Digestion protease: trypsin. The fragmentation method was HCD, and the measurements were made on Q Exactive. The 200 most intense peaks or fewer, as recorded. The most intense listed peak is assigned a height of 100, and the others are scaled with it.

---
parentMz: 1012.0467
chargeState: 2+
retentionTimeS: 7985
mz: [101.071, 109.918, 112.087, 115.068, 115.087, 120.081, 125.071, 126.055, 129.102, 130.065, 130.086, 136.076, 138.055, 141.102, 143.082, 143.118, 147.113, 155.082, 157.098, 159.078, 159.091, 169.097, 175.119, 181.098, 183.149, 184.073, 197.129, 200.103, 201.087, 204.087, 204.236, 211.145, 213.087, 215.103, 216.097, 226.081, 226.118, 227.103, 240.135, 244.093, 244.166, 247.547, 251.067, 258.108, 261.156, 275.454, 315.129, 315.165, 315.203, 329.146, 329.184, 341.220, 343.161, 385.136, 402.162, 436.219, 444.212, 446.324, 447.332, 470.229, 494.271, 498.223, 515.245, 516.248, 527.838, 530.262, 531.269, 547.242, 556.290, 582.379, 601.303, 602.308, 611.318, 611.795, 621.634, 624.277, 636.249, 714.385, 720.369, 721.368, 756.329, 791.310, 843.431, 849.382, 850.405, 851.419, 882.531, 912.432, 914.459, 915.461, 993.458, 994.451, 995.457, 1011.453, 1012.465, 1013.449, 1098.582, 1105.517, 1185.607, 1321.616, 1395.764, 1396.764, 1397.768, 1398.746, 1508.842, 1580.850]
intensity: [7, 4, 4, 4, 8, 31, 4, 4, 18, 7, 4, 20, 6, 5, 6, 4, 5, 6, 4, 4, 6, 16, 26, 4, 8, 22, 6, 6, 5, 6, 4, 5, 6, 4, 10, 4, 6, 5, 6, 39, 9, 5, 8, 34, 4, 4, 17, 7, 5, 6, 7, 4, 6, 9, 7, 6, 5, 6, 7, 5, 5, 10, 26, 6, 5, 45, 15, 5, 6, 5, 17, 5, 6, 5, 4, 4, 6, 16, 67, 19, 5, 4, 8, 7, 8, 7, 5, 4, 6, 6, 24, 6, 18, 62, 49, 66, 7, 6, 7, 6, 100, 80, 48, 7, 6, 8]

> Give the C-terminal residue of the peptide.
Arginine, R.

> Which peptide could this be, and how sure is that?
{"LSNEALPLSALAELAPGNSR": "99%"}

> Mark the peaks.
ion	m/z
y14	1395.764
y14 iso1	1396.764
y14 iso2	1397.768
y5	530.262
y1	175.119
b5	515.245
int NEA	315.129
y6	601.303
y7	714.385
y5 iso1	531.269
b5-NH3	498.223
y8	843.431
int SNEA	402.162
b3	315.165
y12	1185.607
y11	1098.582
y9	914.459
y15	1508.842
y9 iso1	915.461
int APG	226.118
b5 iso1	516.248
y6 iso1	602.308
b4	444.212
immonium R-NH3	112.087

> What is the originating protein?
CBM20 domain-containing protein (D9Q98_005918, A0A9D4Z0V3), residues 534 to 553.

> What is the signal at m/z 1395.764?
m/z 1395.764 is assigned as y14, that is, the last 14 residues (PLSALAELAPGNSR), charge 1+.